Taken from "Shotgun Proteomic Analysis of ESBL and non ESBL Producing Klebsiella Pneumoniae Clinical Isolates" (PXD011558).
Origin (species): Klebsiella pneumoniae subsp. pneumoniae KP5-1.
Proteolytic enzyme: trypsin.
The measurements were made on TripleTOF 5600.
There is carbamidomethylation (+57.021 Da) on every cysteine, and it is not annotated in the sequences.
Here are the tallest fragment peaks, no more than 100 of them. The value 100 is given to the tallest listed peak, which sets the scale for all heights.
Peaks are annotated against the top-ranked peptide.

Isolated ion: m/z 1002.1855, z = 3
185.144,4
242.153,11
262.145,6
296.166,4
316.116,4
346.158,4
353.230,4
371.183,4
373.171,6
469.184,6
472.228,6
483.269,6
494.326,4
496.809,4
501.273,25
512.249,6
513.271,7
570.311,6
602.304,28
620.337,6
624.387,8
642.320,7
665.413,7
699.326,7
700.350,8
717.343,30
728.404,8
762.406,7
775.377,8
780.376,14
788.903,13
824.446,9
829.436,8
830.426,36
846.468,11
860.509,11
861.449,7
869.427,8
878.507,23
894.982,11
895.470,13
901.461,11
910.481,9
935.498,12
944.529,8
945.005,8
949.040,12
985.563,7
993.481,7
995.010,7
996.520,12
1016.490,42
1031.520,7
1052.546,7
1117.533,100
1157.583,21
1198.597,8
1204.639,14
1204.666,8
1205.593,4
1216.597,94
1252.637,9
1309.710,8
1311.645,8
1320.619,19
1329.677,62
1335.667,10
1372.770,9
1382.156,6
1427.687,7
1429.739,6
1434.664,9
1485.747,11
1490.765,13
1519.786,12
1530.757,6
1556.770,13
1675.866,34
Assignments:
262.145 y2
501.273 y5
602.304 y6
717.343 y7
830.426 y8
901.461 y9
1016.490 y10
1117.533 y11
1216.597 y12
1329.677 y13
1485.747 y15
1382.156 y27^2
242.153 b2
878.507 b8
1204.666 b11
1519.786 b14
788.903 b15^2
1675.866 b16
894.982 b17^2
944.529 b18^2
995.010 b19^2
1052.546 b20^2
1252.637 b24^2
1429.739 b28^2
483.269 y5-H2O
699.326 y7-H2O
1198.597 y12-H2O
1311.645 y13-H2O
624.387 b6-H2O
762.406 b7-NH3
860.509 b8-H2O
861.449 b8-NH3
1372.770 b13-H2O
780.376 b15-NH3^2
829.436 b16-H2O^2
935.498 b18-H2O^2
996.520 prec-NH3^3
316.116 int. GEE
895.470 b17^2+i
Suggested sequence: QLTSVLHVPTQGEEGVIVTDALDTPAADK, very strong, 99%
Modifications: none; Calculated mass: 3003.5401 Da; Precursor error: -1.8 ppm; Matched intensity: 70%; Measured neutral mass: 3003.535 Da; Residues whose order the peaks leave open: Q1-L2, T3-V8, P9-Q11, G12-E14, P25-A27